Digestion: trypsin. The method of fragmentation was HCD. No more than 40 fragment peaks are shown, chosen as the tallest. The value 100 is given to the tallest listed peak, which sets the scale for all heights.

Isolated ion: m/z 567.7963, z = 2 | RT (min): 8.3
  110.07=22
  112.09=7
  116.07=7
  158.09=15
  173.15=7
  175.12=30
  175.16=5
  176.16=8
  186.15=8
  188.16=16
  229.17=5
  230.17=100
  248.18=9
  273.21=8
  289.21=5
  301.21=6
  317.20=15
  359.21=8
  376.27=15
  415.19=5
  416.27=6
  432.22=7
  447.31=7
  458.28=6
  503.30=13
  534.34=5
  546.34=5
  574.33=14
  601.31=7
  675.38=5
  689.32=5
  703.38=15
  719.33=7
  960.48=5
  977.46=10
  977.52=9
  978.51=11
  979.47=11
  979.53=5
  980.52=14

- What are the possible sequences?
  (tmt)-SVSAEQER
How sure: 0.99

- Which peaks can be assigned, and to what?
  Imm-R-NH3 112.09, y1-NH3 158.09, y1 175.12, cleaved tag 230.17, a1 289.21, b1 317.20, y3-NH3 415.19, b2 416.27, y3 432.22, b3 503.30, a4 546.34, b4 574.33, a5 675.38, b5 703.38, y6 719.33, b7 960.48

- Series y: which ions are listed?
  y1, y3 and y6.